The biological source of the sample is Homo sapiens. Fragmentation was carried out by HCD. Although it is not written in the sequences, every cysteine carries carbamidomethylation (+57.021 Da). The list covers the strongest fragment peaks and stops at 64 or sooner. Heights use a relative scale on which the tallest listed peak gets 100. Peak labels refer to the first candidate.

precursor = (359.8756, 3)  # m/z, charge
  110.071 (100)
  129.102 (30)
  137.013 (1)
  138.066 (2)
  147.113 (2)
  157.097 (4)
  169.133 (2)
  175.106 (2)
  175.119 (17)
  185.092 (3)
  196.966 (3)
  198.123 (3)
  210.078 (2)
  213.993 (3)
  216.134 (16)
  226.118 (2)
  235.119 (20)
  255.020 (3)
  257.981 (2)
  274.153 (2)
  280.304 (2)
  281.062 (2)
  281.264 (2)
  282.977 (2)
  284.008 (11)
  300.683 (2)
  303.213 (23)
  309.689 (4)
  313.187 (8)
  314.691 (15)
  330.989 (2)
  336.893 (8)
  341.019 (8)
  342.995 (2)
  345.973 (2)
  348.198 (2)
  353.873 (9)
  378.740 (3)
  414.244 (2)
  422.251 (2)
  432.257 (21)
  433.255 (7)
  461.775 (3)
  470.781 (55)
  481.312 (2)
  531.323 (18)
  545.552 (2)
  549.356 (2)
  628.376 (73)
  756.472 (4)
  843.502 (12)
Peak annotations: {"175.119": "y1", "303.213": "y2", "432.257": "y3", "531.323": "y4", "628.376": "y5", "314.691": "y5^2", "756.472": "y6", "378.740": "y6^2", "843.502": "y7", "422.251": "y7^2", "470.781": "y8^2", "235.119": "b2", "274.153": "b5^2", "414.244": "y3-H2O", "461.775": "y8-H2O^2", "353.873": "parent-H2O^3", "157.097": "int PS-CO", "185.092": "int PS", "198.123": "int SK-H2O", "216.134": "int SK", "313.187": "int PSK", "110.071": "imm H"}
Candidate: HPSKPVEKR 99%
Mods: none | Molecular formula: C47H80N16O13 | Monoisotopic mass: 1076.6091 Da | Species: Homo sapiens | Residues the ladder does not order: none